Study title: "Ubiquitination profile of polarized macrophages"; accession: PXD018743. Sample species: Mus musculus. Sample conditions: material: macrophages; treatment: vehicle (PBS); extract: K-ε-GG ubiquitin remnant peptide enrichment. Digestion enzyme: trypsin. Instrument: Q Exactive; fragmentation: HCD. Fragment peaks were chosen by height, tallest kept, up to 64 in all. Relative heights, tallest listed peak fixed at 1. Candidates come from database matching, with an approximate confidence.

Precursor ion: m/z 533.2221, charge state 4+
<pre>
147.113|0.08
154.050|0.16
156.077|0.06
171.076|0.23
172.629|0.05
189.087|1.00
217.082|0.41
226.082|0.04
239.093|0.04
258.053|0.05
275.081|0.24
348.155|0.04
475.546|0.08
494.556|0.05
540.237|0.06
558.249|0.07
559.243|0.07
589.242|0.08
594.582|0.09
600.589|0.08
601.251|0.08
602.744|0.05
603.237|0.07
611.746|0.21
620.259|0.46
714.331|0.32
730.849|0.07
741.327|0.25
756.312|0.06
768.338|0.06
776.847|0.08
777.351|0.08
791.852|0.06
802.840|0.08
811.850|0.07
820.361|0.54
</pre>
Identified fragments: 147.113 y1, 189.087 a2, 217.082 b2, 275.081 internal-NC(cam), 494.556 y11+++, 540.237 y9++, 558.249 y4, 600.589 y14+++, 611.746 y10-NH3++, 620.259 y10++, 714.331 y6, 741.327 y11++, 768.338 y12-NH3++, 776.847 y12++, 777.351 y12++ M+1, 811.850 y13-NH3++, 820.361 y13++
First choice: SENC(cam)SAK(gg)C(cam)NNHGVC(cam)NHK
Est. probability: 99%
Mods: carbamidomethylation on C4, a diglycine remnant of ubiquitin on K7, carbamidomethylation on C8 and carbamidomethylation on C14
Elemental formula: C80H128N32O31S3
Theoretical neutral mass: 2128.8585 Da
Share of listed intensity explained: 73%
Bonds covered: 10 of 16
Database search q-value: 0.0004
Protein: Disintegrin and metalloproteinase domain-containing protein 8 (Adam8, Q05910)
Position in protein: 612-628
Neutral mass: 2128.859 Da
Order not shown by the fragments: S1-E2, N9-H11, G12-V13, C14-H16